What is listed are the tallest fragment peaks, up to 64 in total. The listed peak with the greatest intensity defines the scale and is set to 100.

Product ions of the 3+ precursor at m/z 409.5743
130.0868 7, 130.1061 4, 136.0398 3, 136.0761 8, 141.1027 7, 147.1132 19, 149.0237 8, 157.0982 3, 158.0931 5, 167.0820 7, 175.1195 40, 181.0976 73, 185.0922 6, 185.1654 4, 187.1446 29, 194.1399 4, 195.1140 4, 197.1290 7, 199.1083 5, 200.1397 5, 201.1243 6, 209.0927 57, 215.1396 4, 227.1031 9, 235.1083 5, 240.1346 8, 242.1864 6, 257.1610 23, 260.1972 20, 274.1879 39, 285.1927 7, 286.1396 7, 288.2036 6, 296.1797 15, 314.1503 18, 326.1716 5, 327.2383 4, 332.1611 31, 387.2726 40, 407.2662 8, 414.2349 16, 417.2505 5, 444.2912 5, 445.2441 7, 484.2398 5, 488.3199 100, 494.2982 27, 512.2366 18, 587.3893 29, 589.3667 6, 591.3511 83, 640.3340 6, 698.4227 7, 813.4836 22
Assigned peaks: 157.0982 b1 | 158.0931 y1-NH3 | 175.1195 y1 | 194.1399 y3 2+ | 199.1083 b3-NH3 2+ | 257.1610 y2-NH3 | 274.1879 y2 | 285.1927 b2 | 326.1716 int PEV | 387.2726 y3 | 414.2349 b3 | 484.2398 int KEPE | 488.3199 y4 | 587.3893 y5 | 640.3340 b5 | 698.4227 y6-H2O | 813.4836 y7
Peptide candidates:
#1 [Carbamidomethyl]-VKEPEVTIVR - 80%
#2 VK[Carbamidomethyl]EPEVTIVR - 5%
The peaks do not settle the modification site.
Source protein: Obscurin (Obscn, A2AAJ9) | Protein positions: 5099-5108

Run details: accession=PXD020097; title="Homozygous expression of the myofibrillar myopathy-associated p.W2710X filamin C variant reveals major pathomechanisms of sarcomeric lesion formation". The sample comes from Mus musculus. Enzymatic digestion was performed using trypsin. What were the spectra measured on? Q Exactive.